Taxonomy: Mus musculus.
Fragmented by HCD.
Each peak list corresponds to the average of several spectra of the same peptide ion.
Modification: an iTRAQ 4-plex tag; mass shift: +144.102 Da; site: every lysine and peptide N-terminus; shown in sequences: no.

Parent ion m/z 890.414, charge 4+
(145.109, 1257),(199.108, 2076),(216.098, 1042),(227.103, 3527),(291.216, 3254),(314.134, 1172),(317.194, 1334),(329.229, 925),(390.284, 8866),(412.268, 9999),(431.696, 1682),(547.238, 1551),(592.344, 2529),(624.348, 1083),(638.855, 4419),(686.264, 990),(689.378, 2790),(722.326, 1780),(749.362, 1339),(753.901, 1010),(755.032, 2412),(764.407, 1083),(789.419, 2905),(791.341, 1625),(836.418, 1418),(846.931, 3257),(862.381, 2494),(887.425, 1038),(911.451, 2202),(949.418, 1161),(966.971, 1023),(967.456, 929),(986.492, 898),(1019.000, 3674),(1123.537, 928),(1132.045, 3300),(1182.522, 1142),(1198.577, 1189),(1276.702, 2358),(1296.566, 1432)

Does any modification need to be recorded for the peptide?
Yes, namely phosphorylation on T3.

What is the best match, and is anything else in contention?
ALT[Phospho]PDSASSGANPESQEDAETPAKEDSDVK
Estimated confidence: secure
Could also be: none

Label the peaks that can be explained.
291.22 is y1 | 390.28 is y2 | 592.34 is y4 | 836.42 is y6 | 1276.70 is y9 | 638.86 is y9^2+ | 689.38 is y10^2+ | 753.90 is y11^2+ | 789.42 is y12^2+ | 846.93 is y13^2+ | 911.45 is y14^2+ | 1019.00 is y16^2+ | 1132.05 is y18^2+ | 755.03 is y18^3+ | 329.23 is b2 | 722.33 is b5 | 1182.52 is b11 | 1296.57 is b12 | 966.97 is y15-NH3^2+ | 1123.54 is y18-NH3^2+ | 412.27 is b3-H3PO4 | 624.35 is b5-H3PO4 | 791.34 is b6-H2O | 862.38 is b7-H2O | 949.42 is b8-H2O | 1198.58 is b12-H3PO4 | 199.11 is internal TP | 216.10 is internal SQ | 227.10 is internal PE | 314.13 is internal PES | 686.26 is internal PESQED | 145.11 is tag ion

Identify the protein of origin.
Pleckstrin homology domain-containing family O member 2 (Plekho2, Q8K124), residues 231 to 260.

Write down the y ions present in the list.
y1, y2, y4, y6, y9, y10, y11, y12, y13, y14, y16 and y18.

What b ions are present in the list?
b2, b5, b11 and b12.

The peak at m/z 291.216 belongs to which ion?
The peak at m/z 291.216 comes from y1, that is, the last residue (K), charge 1+.